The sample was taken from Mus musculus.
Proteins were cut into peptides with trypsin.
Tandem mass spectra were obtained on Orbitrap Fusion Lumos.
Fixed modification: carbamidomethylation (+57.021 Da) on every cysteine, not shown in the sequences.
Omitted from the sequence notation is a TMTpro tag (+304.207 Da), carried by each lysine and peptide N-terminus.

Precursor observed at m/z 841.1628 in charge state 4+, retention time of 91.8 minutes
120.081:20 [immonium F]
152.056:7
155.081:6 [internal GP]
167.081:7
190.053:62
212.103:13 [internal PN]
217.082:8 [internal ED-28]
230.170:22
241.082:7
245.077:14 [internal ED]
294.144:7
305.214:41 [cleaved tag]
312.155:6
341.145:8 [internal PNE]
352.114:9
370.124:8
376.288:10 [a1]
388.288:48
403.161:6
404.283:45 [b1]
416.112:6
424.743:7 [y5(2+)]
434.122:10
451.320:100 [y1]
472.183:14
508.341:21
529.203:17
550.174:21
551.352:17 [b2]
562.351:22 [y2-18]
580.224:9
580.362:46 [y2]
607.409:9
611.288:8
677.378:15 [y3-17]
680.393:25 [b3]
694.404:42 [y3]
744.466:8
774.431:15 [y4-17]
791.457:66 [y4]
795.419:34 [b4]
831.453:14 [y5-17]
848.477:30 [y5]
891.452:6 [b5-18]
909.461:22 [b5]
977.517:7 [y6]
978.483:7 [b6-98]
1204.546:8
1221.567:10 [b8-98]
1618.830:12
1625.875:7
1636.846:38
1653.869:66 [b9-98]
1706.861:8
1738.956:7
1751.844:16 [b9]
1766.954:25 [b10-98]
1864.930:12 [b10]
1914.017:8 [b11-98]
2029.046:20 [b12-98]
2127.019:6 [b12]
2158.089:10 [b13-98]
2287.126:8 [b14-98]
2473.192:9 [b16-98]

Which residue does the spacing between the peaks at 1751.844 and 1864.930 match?
The residue mass of leucine or isoleucine (L/I) is 113.084, which matches the gap of 113.086.

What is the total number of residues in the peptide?
The peptide has 20 residues.

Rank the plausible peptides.
VFEDNS(ph)NEKLFDEEEGPNEK
Conf.: 0.99
Next best: nothing close

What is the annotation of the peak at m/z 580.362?
m/z 580.362: y2, the last 2 residues (EK), charge 1+.

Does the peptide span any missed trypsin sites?
Yes, 1; the enzyme did not cut after K9.

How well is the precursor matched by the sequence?
Theoretical m/z 841.1628; mass error 0.0 ppm.